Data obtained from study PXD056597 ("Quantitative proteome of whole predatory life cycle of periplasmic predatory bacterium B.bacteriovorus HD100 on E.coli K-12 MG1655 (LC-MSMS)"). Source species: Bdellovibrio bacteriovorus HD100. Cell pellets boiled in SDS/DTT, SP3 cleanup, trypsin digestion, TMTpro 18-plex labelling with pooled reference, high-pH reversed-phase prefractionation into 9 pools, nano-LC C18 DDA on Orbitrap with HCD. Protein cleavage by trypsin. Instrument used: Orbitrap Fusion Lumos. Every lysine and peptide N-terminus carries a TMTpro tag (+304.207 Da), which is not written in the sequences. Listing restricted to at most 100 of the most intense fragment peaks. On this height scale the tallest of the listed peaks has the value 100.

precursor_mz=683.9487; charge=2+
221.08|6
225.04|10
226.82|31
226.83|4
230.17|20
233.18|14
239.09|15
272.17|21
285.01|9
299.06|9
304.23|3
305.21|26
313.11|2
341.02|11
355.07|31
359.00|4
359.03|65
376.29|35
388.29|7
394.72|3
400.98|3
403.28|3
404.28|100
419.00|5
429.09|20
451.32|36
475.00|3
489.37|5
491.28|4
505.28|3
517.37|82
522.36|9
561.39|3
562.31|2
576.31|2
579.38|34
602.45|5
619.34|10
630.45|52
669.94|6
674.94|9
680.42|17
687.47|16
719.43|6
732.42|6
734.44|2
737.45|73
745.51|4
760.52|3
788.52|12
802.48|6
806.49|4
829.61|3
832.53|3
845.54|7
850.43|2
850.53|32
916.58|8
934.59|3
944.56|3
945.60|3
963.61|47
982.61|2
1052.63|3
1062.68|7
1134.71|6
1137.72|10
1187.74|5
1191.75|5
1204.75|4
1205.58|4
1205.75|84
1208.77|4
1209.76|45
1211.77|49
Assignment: VLIGTGAK
P(correct): 99%
Mods: only the fixed ones; Molecular formula: C50[13C]14H113N11[15N]4O16; Explained intensity: 51%; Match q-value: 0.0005; Source protein: Serine acetyltransferase (cysE, Q6MIN7); Residues: 124-131; Organism: Bdellovibrio bacteriovorus; Precursor neutral mass: 1365.883 Da
Explained peaks: 305.21 (cleaved tag) | 376.29 (a_1) | 404.28 (b_1) | 451.32 (y_1) | 489.37 (a_2) | 517.37 (b_2) | 522.36 (y_2) | 579.38 (y_3) | 602.45 (a_3) | 630.45 (b_3) | 674.94 (precursor-H2O++) | 680.42 (y_4) | 687.47 (b_4) | 719.43 (y_5-H2O) | 737.45 (y_5) | 760.52 (a_5) | 788.52 (b_5) | 832.53 (y_6-H2O) | 845.54 (b_6) | 850.53 (y_6) | 916.58 (b_7) | 945.60 (y_7-H2O) | 963.61 (y_7)